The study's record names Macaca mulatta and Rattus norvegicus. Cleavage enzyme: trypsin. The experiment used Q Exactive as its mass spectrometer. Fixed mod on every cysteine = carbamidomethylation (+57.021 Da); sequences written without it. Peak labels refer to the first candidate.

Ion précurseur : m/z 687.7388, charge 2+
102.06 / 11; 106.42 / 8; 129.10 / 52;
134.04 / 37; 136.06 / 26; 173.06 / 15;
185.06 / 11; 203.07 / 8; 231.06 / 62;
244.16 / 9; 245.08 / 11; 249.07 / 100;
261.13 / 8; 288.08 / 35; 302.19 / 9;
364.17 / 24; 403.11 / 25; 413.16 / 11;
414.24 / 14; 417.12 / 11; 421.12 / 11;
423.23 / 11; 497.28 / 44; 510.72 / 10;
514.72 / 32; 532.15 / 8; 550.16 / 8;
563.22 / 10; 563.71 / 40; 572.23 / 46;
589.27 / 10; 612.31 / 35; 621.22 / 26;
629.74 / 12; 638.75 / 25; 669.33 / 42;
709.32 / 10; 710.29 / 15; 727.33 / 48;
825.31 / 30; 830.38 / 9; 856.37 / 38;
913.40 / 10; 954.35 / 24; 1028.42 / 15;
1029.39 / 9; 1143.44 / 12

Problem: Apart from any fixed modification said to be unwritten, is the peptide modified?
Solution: Yes, the peptide is modified: phosphorylation on T4.

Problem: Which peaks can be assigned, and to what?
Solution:
mz,ion
249.07,y2
231.06,y2-H2O
727.33,b6-H3PO4
572.23,b10-H3PO4++
497.28,b4-H3PO4
563.71,b9++
856.37,b7-H3PO4
134.04,y1
288.08,int(GDD)
612.31,b5-H3PO4
514.72,b9-H3PO4++
825.31,b6
621.22,b10++
403.11,y4-H2O
638.75,parent-H3PO4++
954.35,b7
364.17,b6-H3PO4++
173.06,int(GD)
1028.42,b9-H3PO4
710.29,b5
414.24,b3
1143.44,b10-H3PO4
245.08,int(DE)
421.12,y4
102.06,immonium E
413.16,b6++
417.12,int(DDEG)
913.40,b8-H3PO4
532.15,y5-H2O
550.16,y5

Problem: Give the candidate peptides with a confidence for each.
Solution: KRET(+79.97)DDEGDDD 99%

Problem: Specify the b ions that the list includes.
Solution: b3, b5, b6, b7, b9 and b10.

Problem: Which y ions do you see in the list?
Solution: y1, y2, y4 and y5.

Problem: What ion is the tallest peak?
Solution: The ion y2 gives the peak at m/z 249.07; it corresponds to the last 2 residues (DD), charge 1+.